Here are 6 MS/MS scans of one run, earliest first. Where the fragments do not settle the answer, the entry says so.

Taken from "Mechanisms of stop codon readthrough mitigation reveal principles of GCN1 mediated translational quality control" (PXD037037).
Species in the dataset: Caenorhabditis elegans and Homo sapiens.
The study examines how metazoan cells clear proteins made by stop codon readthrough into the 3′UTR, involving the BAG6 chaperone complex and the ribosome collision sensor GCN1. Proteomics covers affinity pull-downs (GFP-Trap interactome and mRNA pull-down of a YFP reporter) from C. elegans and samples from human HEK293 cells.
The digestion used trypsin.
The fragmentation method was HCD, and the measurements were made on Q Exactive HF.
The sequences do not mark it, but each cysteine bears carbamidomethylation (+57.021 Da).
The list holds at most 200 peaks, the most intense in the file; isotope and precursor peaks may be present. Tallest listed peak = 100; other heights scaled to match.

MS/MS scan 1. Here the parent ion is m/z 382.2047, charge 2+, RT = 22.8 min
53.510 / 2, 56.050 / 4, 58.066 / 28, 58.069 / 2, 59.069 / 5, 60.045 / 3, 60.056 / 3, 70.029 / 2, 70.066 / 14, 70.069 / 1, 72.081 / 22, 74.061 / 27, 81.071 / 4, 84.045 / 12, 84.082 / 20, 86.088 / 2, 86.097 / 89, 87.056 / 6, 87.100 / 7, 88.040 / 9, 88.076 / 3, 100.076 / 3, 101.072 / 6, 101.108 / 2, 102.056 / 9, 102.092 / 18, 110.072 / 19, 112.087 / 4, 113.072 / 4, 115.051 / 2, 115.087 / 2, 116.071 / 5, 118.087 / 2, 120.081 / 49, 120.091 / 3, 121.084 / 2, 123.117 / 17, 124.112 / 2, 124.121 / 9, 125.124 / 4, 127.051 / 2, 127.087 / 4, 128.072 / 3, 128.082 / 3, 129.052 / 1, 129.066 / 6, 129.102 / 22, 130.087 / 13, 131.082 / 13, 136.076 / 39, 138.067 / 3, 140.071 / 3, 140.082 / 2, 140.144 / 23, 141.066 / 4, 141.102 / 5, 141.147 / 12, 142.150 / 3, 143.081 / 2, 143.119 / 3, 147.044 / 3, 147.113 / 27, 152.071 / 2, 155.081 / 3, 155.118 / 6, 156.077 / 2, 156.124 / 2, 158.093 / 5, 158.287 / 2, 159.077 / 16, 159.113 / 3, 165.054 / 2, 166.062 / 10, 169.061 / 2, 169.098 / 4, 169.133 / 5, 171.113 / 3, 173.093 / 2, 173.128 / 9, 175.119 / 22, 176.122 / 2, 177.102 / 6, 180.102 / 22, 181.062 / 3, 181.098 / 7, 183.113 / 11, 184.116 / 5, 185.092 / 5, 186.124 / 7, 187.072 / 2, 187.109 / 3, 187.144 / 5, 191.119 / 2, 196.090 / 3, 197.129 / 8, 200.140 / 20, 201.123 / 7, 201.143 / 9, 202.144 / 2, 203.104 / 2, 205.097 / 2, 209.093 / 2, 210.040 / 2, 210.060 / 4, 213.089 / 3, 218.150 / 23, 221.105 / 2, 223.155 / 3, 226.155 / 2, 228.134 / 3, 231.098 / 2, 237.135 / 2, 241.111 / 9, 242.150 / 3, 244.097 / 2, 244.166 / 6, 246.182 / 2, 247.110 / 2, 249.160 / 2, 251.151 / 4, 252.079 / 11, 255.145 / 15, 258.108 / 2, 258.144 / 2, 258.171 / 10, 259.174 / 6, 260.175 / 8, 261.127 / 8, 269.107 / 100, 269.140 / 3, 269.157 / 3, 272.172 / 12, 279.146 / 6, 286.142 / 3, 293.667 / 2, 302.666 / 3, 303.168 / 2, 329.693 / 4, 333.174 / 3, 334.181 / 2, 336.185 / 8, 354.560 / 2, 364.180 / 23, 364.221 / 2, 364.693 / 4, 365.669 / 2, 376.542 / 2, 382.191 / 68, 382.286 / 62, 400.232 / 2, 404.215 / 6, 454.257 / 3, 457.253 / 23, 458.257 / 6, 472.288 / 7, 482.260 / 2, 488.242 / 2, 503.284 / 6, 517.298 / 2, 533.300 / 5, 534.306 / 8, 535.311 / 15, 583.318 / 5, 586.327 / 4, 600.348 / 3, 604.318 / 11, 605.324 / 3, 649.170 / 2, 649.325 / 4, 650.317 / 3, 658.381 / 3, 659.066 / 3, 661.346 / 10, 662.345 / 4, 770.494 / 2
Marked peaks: V immonium = 72.08; K-NH3 immonium = 84.08; L/I immonium = 86.10; L/I immonium+i = 87.10; D immonium = 88.04; K immonium = 101.11; y1-H2O = 129.10; y1-NH3 = 130.09; y1 = 147.11; b2-CH4SO = 197.13; y2-H2O = 200.14; y2-NH3 = 201.12; y2 = 218.15; b2 = 261.13; y3 = 333.17; y4 = 404.22; b5-CH4SO = 482.26; y5 = 503.28; y6 = 650.32
First choice: LM(+15.99)VADAK
Conf.: 0.95
Other possibilities: none found

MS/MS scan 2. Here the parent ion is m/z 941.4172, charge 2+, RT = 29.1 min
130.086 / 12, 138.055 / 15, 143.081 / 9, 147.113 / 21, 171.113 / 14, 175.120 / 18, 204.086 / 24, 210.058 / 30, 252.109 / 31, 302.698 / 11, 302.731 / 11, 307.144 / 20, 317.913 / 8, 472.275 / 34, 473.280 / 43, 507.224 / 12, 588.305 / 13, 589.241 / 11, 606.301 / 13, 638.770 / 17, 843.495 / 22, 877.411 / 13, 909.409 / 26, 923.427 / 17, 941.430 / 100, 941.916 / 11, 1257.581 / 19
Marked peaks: nothing assigned
First choice: unknown

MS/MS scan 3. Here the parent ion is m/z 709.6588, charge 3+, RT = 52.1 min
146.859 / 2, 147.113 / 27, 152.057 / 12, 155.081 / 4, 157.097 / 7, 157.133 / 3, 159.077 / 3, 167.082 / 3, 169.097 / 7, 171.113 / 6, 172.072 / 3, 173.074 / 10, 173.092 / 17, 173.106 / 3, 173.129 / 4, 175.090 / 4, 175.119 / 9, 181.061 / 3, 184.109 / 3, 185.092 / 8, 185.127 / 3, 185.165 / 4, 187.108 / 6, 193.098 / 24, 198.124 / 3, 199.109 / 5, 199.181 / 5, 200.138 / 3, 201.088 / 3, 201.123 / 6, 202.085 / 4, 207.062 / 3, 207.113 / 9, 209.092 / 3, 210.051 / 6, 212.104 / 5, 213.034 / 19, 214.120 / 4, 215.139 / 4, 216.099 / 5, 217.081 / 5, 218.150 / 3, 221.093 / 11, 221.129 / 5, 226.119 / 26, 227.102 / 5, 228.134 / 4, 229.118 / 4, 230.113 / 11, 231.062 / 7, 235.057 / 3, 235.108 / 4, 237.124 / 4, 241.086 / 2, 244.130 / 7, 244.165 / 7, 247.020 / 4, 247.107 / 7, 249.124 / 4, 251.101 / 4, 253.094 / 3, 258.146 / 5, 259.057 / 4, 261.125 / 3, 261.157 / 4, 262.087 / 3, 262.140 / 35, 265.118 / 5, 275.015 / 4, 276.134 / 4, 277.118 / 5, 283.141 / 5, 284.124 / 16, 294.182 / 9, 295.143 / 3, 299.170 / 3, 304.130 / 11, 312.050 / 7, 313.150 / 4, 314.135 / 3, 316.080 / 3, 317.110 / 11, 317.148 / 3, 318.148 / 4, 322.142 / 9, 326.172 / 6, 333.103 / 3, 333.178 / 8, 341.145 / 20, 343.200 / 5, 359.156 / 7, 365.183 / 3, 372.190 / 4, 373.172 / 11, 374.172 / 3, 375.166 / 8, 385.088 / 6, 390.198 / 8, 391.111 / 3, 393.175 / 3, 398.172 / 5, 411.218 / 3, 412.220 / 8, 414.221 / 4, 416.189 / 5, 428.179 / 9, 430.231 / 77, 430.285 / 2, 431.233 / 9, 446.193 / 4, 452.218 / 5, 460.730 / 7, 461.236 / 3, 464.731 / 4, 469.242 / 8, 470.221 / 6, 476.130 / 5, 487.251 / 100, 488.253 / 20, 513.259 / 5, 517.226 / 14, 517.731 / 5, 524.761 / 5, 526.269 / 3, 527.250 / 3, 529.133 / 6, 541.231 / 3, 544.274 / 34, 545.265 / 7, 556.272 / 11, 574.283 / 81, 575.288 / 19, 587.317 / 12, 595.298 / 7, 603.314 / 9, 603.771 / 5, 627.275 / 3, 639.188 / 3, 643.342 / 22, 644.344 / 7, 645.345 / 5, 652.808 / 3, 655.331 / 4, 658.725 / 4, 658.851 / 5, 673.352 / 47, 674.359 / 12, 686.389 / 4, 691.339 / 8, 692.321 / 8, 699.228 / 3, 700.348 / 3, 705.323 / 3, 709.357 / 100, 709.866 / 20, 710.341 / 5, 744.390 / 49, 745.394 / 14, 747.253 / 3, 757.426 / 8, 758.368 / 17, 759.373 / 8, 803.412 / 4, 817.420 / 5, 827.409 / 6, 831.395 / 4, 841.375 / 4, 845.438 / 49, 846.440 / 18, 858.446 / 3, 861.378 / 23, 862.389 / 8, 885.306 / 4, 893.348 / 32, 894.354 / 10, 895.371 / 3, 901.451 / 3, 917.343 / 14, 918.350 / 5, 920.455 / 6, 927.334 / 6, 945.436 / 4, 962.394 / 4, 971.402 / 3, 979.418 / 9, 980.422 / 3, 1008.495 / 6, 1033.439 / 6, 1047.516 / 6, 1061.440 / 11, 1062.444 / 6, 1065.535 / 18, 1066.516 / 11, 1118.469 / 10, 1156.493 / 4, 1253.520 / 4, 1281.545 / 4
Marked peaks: nothing assigned
First choice: none found

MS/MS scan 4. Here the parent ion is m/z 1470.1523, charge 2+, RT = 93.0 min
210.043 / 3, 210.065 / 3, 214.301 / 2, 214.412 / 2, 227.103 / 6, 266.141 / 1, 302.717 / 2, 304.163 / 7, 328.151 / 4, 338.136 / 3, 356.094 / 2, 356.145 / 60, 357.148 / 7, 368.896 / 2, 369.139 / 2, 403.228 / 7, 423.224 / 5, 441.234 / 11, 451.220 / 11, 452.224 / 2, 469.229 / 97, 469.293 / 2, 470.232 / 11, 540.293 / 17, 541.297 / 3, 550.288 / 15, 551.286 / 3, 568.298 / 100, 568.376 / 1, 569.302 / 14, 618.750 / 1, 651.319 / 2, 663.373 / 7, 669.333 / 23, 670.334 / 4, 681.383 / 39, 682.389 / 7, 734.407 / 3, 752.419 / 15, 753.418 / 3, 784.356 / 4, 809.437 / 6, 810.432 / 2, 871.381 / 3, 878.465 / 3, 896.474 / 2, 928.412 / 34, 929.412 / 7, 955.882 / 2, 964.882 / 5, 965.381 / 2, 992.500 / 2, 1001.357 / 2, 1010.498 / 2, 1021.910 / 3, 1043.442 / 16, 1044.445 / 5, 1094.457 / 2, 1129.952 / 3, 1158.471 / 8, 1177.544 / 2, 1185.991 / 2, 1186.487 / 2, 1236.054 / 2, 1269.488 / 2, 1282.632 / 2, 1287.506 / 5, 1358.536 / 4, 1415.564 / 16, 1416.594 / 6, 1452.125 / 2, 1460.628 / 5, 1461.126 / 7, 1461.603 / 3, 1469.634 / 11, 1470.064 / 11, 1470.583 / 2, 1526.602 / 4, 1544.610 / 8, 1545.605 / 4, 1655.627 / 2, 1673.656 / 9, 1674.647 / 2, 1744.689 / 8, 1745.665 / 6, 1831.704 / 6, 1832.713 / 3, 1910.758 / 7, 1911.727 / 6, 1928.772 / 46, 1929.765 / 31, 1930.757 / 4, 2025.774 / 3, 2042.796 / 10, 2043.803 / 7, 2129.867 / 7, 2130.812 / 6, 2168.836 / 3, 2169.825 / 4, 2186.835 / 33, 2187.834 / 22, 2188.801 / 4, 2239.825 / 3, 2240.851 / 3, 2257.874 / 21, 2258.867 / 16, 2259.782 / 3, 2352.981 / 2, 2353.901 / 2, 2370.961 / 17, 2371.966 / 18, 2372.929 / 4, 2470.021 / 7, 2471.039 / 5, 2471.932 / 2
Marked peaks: nothing assigned
First choice: no peptide assigned

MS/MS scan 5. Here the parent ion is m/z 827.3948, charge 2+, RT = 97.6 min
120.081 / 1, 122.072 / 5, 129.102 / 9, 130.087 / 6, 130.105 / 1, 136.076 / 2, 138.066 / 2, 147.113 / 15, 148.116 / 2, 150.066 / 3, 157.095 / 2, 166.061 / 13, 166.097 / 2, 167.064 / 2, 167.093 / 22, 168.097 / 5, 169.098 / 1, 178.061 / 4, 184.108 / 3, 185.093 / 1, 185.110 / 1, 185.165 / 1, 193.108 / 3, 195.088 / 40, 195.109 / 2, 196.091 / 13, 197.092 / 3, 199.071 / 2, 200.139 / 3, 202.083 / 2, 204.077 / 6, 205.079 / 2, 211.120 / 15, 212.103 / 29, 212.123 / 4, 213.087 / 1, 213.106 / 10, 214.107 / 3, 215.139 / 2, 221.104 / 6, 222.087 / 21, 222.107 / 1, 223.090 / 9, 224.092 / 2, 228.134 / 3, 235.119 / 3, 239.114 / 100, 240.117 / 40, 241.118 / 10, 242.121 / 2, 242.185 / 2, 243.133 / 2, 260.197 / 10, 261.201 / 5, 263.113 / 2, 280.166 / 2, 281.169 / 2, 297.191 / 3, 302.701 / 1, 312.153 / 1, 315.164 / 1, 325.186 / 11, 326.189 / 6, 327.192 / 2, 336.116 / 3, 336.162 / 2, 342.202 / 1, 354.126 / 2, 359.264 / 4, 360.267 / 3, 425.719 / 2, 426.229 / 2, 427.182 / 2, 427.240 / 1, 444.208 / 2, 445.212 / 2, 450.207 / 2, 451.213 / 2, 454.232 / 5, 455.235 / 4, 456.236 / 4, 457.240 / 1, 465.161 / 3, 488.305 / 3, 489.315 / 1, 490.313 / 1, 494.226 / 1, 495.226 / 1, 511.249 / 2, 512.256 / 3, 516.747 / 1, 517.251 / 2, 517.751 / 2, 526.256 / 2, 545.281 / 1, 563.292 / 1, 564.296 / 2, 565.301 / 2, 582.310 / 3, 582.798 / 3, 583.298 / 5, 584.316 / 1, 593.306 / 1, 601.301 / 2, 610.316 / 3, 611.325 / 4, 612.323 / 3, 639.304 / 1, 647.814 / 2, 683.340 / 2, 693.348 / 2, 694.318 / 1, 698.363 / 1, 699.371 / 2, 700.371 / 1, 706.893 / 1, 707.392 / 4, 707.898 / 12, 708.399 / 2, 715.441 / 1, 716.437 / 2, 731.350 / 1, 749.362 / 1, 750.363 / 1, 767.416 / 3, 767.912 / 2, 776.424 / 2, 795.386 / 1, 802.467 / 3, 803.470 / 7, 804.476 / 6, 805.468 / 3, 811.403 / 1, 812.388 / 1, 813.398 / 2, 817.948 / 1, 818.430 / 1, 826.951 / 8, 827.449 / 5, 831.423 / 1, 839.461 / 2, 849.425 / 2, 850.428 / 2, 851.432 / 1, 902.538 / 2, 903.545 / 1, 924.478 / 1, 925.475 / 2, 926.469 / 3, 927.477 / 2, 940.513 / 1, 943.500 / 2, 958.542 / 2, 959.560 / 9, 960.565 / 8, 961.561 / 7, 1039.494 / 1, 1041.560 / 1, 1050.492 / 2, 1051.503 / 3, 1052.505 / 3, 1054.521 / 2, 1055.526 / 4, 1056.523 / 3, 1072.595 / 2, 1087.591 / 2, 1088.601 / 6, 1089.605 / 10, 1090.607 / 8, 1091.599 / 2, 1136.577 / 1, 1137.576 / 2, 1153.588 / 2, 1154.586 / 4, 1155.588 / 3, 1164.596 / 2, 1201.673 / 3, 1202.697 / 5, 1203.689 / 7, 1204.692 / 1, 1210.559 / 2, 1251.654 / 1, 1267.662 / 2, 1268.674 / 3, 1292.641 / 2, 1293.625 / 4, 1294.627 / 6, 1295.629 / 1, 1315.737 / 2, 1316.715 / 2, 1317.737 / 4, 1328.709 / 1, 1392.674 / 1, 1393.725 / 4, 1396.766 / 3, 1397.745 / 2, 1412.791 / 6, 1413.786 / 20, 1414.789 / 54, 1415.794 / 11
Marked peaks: nothing assigned
First choice: no reliable match

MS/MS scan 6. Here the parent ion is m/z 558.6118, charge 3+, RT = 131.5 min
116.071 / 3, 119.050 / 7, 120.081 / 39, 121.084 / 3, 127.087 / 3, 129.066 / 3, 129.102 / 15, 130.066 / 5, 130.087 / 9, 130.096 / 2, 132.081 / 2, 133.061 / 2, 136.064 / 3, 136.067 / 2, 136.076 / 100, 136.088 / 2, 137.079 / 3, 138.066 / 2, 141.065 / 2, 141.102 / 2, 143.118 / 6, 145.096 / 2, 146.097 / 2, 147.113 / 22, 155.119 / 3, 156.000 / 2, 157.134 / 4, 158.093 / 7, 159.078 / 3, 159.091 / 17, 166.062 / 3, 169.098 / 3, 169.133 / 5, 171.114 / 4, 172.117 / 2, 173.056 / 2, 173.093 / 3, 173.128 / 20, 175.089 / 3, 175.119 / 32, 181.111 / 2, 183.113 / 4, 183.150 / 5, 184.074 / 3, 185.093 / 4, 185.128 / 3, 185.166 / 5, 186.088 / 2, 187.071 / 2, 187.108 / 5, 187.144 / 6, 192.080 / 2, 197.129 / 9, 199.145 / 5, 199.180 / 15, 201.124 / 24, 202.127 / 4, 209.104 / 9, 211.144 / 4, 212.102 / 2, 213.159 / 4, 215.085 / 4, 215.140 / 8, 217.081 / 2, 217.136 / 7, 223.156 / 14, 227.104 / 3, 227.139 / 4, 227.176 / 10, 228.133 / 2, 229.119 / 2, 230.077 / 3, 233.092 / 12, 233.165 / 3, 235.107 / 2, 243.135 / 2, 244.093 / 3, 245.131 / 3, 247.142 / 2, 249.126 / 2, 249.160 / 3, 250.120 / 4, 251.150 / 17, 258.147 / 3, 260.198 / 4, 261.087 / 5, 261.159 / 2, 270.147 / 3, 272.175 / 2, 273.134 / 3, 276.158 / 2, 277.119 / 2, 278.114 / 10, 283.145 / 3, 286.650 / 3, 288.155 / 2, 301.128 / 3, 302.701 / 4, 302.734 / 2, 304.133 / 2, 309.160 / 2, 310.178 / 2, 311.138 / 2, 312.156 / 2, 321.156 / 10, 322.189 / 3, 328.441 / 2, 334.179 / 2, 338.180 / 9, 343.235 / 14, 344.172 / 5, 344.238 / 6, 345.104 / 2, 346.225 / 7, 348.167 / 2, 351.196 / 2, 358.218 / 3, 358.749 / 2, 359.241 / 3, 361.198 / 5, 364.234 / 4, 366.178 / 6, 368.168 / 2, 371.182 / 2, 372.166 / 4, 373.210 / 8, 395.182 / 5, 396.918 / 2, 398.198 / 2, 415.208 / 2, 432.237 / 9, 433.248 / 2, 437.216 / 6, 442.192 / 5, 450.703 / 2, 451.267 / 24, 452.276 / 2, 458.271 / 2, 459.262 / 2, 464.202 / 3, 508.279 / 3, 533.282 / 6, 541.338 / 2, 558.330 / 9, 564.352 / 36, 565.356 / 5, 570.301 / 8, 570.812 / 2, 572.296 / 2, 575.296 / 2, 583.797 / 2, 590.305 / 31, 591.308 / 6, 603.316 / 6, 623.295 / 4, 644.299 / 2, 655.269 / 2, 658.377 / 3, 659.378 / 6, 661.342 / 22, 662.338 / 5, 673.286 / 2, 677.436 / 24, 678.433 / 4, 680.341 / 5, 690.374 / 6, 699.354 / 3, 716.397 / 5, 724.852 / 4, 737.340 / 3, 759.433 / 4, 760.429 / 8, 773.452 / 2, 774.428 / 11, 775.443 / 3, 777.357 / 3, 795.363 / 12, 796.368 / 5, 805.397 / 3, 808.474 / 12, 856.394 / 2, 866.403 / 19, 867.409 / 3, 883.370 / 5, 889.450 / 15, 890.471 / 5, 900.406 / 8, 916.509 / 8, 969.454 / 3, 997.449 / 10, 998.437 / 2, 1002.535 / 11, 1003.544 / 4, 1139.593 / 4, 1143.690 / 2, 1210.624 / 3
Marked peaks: nothing assigned
First choice: no confident match